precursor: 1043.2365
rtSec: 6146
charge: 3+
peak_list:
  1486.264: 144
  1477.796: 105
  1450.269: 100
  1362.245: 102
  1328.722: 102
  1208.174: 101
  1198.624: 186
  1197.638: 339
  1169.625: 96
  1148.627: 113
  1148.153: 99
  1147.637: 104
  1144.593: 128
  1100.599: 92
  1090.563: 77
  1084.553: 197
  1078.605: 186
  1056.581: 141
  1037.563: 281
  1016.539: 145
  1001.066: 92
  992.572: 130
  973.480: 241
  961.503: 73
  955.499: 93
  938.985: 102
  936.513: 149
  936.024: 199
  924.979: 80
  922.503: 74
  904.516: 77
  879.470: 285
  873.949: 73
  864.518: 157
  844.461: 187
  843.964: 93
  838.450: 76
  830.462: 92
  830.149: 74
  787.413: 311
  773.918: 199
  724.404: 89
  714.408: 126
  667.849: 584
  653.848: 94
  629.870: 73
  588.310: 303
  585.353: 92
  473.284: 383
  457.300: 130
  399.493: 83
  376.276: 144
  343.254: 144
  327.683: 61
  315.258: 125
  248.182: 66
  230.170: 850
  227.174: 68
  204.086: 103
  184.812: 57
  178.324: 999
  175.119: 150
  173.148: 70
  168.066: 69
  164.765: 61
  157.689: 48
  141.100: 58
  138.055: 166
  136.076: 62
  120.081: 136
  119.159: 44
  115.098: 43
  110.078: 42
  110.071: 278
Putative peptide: [+229.1629]-LNQEGSDNEK[+229.1629]IALLQSLLDDANLR
Match confidence: very high, 99%
Elemental formula: C128[13C]8H229N35[15N]2O46 | Monoisotopic mass: 3126.6927 Da | Precursor error: -1.6 ppm | Protein: Protein Hook homolog 3 (HOOK3, Q86VS8) | Residues: 479-502 | Measured neutral mass: 3126.688 Da | Residues whose order the peaks leave open: G5-D7, N8-K10, S16-D19, A21-L23
Peak annotations: 175.12 [y1]; 473.28 [y4]; 588.31 [y5]; 1016.54 [y9]; 1144.59 [y10]; 343.25 [b1]; 457.30 [b2]; 585.35 [b3]; 714.41 [b4]; 973.48 [b7]; 787.41 [b10^2]; 843.96 [b11^2]; 879.47 [b12^2]; 936.02 [b13^2]; 992.57 [b14^2]; 1056.58 [b15^2]; 1147.64 [b17-H2O^2]; 1148.15 [b17-NH3^2]; 315.26 [a1]; 1037.56 [precursor-NH3^3]; 230.17 [whole tag]; 844.46 [b11^2 isotope]

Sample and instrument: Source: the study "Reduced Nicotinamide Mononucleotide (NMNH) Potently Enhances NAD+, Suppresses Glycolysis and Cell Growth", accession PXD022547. The sample is from Homo sapiens. The sample: material: cultured cells. Digestion protease: trypsin. Mass spectrometer Orbitrap Fusion Lumos, fragmentation HCD.